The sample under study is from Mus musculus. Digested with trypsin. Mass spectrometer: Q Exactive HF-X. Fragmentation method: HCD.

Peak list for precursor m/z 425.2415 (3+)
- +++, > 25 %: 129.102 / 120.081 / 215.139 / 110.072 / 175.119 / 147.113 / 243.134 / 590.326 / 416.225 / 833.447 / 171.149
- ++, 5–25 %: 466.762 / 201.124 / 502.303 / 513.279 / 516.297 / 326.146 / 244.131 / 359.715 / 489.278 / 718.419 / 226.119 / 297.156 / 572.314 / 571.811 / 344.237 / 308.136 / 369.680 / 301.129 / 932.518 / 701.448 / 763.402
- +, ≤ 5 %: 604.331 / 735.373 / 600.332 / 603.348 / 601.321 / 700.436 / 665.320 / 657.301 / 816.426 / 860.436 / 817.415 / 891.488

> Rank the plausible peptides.
* LEVVDKTQVSR: 0.99

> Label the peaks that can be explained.
* 175.119 = y_1
* 215.139 = a_2
* 243.134 = b_2
* 359.715 = y_6^2
* 466.762 = y_8^2
* 489.278 = y_4
* 516.297 = y_9^2
* 571.811 = y_10-H2O^2
* 572.314 = y_5-H2O
* 590.326 = y_5
* 718.419 = y_6
* 816.426 = y_7-NH3
* 833.447 = y_7
* 932.518 = y_8

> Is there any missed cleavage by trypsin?
It contains 1, located after K6.

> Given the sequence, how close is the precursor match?
Computed m/z 425.2419, giving -0.9 ppm error.

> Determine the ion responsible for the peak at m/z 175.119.
What appears at m/z 175.119 is y_1, namely the last residue (R), charge 1+.

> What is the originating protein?
Lethal(3)malignant brain tumor-like protein 2 (L3mbtl2, P59178), residues 329 to 339.